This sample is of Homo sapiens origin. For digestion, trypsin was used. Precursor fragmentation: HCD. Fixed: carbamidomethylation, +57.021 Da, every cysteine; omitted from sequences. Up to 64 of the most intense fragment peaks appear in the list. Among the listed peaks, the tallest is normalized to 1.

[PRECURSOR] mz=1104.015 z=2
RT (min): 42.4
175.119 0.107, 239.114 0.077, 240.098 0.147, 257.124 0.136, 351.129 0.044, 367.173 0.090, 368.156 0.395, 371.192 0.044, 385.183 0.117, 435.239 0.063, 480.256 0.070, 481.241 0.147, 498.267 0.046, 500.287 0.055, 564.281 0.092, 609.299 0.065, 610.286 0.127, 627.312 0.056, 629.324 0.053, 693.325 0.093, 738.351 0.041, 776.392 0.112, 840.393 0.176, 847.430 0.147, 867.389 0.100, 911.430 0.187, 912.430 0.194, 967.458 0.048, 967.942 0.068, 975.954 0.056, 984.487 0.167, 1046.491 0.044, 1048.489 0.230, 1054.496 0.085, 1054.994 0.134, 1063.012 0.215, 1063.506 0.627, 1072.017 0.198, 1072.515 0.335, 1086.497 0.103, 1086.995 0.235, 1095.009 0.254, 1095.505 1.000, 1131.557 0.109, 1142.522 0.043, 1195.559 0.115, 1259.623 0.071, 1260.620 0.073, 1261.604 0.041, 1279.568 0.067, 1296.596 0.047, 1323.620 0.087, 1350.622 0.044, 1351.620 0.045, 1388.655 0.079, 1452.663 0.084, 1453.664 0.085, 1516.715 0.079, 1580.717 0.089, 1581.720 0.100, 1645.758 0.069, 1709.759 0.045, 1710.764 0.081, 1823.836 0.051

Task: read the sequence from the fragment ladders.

The neutral mass of the precursor (m/z 1104.015, 2+) is 2206.015 Da.

For the y series, read from the C-terminus and start from water plus a proton (19.018):
y1 175.119: +156.101 = R
y3 435.239: +260.120 = a gap that may be L/I + M(+15.99), or P + Y (this step gives no order)
y4 564.281: +129.042 = E
y5 693.325: +129.044 = E
y6 840.393: +147.068 = F
y7 911.430: +71.037 = A
y8 1048.489: +137.059 = H
y9 1195.559: +147.070 = F
y10 1323.620: +128.061 = Q
y11 1452.663: +129.043 = E
y12 1580.717: +128.054 = Q
y13 1709.759: +129.042 = E
Last y -> MH+ (whole peptide): 497.26 = a gap of unknown composition

b ions in order from the N-terminus, measured from a proton (1.007):
b2 257.124: +256.117 = perhaps Q + Q
b3 385.183: +128.059 = Q
b4 498.267: +113.084 = L/I
b5 627.312: +129.045 = E
b ion 1296.596: +669.284 = a gap of unknown composition

So far the sequence reads [gap 256.117]QLEQEQFHAFEE[gap 260.120]R, with masses in place of the unread parts. Each L may be isoleucine.

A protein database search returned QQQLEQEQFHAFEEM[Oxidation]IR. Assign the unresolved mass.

QQ weighs 256.117, for the gap of 256.117.
M[Oxidation]I weighs 260.119, for the gap of 260.120.
Whole peptide: calculated 2206.011 Da, measured 2206.015.

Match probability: 99%
Peaks accounted for: y1 at 175.12, y3 at 435.24, y4 at 564.28, y5 at 693.33, y6 at 840.39, y7 at 911.43, y8 at 1048.49, y9 at 1195.56, y10 at 1323.62, y11 at 1452.66, y12 at 1580.72, y13 at 1709.76, y15²⁺ at 975.95, b2 at 257.12, b3 at 385.18, b4 at 498.27, b5 at 627.31, b10 at 1296.60, y5-CH4SO at 629.32, y6-CH4SO at 776.39, y7-CH4SO at 847.43, y8-CH4SO at 984.49, y9-CH4SO at 1131.56, y10-CH4SO at 1259.62, y11-CH4SO at 1388.66, y12-CH4SO at 1516.72, y13-CH4SO at 1645.76, b2-H2O at 239.11, b2-NH3 at 240.10, b3-H2O at 367.17, b3-NH3 at 368.16, b4-H2O at 480.26, b4-NH3 at 481.24, b5-H2O at 609.30, b5-NH3 at 610.29, b7-NH3 at 867.39, b9-NH3 at 1142.52, b10-NH3 at 1279.57, parent-CH4SO²⁺ at 1072.02, parent-H2O²⁺ at 1095.01, parent-NH3²⁺ at 1095.51, int. QLE at 371.19, y7 13C at 912.43, parent-CH4SO²⁺ 13C at 1072.52, y10-CH4SO 13C at 1260.62, y11 13C at 1453.66, y12 13C at 1581.72, y13 13C at 1710.76